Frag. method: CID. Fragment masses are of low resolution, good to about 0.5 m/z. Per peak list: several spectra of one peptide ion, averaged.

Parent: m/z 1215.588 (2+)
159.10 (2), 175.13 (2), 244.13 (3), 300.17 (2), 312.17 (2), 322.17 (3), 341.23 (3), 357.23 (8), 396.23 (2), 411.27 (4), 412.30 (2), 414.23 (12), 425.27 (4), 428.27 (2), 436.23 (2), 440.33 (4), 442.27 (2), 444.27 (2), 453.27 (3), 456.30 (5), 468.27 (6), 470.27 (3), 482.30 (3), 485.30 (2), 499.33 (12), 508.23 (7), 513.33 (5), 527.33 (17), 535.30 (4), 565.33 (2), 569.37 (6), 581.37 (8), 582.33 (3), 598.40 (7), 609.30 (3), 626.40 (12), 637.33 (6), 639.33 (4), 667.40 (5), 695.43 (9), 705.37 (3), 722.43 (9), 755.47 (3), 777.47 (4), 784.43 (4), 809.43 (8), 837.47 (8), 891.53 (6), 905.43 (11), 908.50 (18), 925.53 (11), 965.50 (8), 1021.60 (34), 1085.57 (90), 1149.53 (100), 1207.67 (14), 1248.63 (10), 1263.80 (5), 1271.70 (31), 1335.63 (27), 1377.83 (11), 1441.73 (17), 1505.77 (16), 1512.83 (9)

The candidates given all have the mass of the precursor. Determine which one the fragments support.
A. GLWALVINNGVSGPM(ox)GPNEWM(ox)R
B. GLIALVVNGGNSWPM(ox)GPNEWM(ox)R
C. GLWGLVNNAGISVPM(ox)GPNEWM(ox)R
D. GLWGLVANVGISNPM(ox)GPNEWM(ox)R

Option C. A count of matched b and y ions gives 8 for A, 9 for B, 14 for C and 11 for D.

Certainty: confident, 99%
Fragment assignments: 175.13 (y1 +R), 322.17 (y2 +M(ox)), 508.23 (y3 +W), 637.33 (y4 +E), 905.43 (y7 +GPN), 1149.53 (y9 +PM(ox)), 1248.63 (y10 +V), 1335.63 (y11 +S), 1505.77 (y13 +GI), 357.23 (b3 +GLW), 414.23 (b4 +G), 527.33 (b5 +L), 626.40 (b6 +V), 925.53 (b9 +NNA), 396.23 (b4-H2O), 722.43 (b7-H2O), 837.47 (b8-NH3), 908.50 (b9-NH3), 965.50 (b10-NH3), 1263.80 (b13-H2O), 499.33 (a5), 598.40 (a6), 159.10 (W immonium)